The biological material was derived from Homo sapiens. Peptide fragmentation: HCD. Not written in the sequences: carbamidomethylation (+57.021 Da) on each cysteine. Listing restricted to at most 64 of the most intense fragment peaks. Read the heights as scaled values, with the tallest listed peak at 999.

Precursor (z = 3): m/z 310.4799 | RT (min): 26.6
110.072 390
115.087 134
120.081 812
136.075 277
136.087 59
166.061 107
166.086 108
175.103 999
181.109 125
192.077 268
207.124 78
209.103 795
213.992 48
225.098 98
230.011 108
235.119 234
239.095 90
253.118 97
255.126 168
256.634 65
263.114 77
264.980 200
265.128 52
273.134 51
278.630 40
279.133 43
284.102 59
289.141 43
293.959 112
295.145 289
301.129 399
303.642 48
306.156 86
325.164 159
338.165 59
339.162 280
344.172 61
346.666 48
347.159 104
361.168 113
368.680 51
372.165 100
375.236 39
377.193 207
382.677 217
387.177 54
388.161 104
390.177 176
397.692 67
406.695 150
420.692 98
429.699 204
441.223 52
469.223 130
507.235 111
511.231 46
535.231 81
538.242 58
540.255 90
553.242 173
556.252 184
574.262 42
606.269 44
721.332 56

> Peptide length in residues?
It has 8 residues.

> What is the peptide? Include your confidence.
AHPAYHSF
Posterior probability: 0.99

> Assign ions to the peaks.
imm. H: 110.072
imm. F: 120.081
imm. Y: 136.075
y1+: 166.086
a2+: 181.109
internal HP-CO: 207.124
b2+: 209.103
internal HS: 225.098
internal HP: 235.119
y2+: 253.118
internal YH-CO: 273.134
internal YH: 301.129
b3+: 306.156
b6++: 339.162
y6++: 361.168
y3-H2O+: 372.165
b4+: 377.193
b7++: 382.677
internal YHS: 388.161
y3+: 390.177
y7-H2O++: 420.692
y7++: 429.699
internal HPAY: 469.223
y4-H2O+: 535.231
b5+: 540.255
y4+: 553.242
internal PAYHS: 556.252
y5-H2O+: 606.269
y6+: 721.332

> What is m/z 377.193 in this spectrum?
That's b4+ at m/z 377.193, in other words the first 4 residues (AHPA), charge 1+.

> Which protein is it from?
Conserved oligomeric Golgi complex subunit 2 (COG2, Q14746), residues 369 to 376.

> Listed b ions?
b2, b3, b4, b5, b6 and b7.

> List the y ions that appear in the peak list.
y1, y2, y3, y4, y6 and y7.